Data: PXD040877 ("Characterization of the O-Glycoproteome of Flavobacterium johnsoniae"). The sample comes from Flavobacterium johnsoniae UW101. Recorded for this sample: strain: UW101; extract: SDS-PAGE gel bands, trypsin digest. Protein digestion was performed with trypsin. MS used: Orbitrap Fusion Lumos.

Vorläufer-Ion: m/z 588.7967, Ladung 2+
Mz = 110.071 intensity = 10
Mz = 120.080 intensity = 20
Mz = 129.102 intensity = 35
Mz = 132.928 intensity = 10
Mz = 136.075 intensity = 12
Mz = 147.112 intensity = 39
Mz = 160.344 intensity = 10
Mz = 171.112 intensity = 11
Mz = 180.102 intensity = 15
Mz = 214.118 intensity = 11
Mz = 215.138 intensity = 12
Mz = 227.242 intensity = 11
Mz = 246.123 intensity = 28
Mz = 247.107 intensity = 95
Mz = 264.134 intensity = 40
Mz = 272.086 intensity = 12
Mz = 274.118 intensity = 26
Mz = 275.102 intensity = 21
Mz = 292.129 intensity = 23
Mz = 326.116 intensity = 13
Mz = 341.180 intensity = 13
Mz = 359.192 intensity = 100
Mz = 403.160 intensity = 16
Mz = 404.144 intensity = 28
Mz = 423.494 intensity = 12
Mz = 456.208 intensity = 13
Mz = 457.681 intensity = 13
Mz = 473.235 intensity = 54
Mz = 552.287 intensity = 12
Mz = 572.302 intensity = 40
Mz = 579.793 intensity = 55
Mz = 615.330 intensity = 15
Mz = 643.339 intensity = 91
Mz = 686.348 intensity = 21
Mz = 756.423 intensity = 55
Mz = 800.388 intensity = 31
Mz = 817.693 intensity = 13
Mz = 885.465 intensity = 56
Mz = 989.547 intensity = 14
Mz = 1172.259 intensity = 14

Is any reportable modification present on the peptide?
None to report.

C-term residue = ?
Residue: lysine (K).

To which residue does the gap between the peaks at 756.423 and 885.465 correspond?
The two peaks differ by 129.042; this matches glutamate (E), residue mass 129.043.

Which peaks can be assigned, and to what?
  147.112 y1 +K
  359.192 y3 +PD
  473.235 y4 +N
  572.302 y5 +V
  643.339 y6 +A
  756.423 y7 +I
  885.465 y8 +E
  292.129 b2 +QY
  129.102 y1-H2O
  341.180 y3-H2O
  456.208 y4-NH3
  274.118 b2-H2O
  275.102 b2-NH3
  403.160 b3-H2O
  404.144 b3-NH3
  686.348 b6-H2O
  800.388 b7-H2O
  264.134 a2
  579.793 precursor-H2O++
  171.112 AV internal
  214.118 VN internal
  136.075 imm(Y)

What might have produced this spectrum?
QYEIAVNPDK
Conf.: high

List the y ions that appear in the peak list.
y1, y3, y4, y5, y6, y7 and y8.

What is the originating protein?
Heavy metal efflux pump, CzcA family (Fjoh_4462, A5FBE9), residues 190 to 199.

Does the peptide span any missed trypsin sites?
It has none.